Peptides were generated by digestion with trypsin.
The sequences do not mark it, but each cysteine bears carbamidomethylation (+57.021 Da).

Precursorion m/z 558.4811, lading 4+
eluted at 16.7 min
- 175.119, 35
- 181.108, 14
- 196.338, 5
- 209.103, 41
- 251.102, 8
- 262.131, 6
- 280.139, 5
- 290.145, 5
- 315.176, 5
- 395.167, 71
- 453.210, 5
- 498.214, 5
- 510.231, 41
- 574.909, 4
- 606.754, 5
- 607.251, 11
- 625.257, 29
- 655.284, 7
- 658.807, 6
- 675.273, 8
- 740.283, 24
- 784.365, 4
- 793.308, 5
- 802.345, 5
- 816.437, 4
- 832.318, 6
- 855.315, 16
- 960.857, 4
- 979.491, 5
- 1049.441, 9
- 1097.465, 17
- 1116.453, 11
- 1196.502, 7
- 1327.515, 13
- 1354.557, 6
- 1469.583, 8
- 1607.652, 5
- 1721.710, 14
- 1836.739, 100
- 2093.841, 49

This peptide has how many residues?
18 amino acid residues.

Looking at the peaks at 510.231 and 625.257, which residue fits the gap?
A residue mass of 115.027, that of aspartate (D), matches the observed gap of 115.026.

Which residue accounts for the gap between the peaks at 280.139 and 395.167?
It works out to 115.028, which fits aspartate (D) (residue mass 115.027).

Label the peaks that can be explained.
1836.739 y14, 395.167 b4, 2093.841 y17, 510.231 y4, 209.103 b2, 175.119 y1, 625.257 y5, 740.283 y6, 855.315 y7, 181.108 a2, 607.251 y5-H2O, 1049.441 b9-NH3, 1196.502 b10-NH3, 262.131 b3-H2O, 290.145 y2, 453.210 y3, 280.139 b3

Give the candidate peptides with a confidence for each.
HAADDRDREFYDDDGYDR (firm, 99%)

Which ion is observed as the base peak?
Peak at m/z 1836.739, assigned y14: the last 14 residues (DRDREFYDDDGYDR), charge 1+.